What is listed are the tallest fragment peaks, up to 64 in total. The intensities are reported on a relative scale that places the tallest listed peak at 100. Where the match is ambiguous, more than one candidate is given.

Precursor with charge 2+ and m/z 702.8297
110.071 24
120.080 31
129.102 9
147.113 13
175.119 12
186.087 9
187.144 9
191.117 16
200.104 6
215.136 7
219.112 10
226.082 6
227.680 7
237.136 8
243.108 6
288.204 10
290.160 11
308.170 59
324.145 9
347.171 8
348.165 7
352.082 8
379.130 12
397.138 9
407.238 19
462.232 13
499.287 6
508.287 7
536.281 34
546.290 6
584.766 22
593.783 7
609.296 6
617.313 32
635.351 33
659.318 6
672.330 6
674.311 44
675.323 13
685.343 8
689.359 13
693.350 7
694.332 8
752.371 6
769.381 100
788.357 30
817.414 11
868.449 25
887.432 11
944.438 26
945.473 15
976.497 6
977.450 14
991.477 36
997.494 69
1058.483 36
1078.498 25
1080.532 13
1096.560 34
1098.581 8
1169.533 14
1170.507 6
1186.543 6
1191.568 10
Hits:
* FAQNGVNPDWEK	0.99
Precursor error: -1.5 ppm; Intensity explained: 30%; Cleavages seen: 8 of 11; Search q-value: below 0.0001; Protein match: Mini-chromosome maintenance complex-binding protein (MCMBP, Q9BTE3); Protein's organism: Homo sapiens; Measured neutral mass: 1403.645 Da; Cleavage: one end was not made by the enzyme
Identified fragments: F immonium 120.08; y1-H2O 129.10; y1 147.11; a2 191.12; b2 219.11; b3 347.17; y3 462.23; y10-H2O^2+ 584.77; y10^2+ 593.78; b6 617.31; y5 674.31; y6 788.36; y7 887.43; y8 944.44; y9 1058.48; y10-NH3 1169.53; y10 1186.54

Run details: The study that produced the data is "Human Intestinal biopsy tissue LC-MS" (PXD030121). Sample: Homo sapiens. The sample: material: colon biopsy tissue; clinical group: severe ulcerative colitis; treatment: none (no infliximab history). The proteins were cleaved with trypsin. Spectra from Orbitrap Exploris 480, fragmentation method HCD.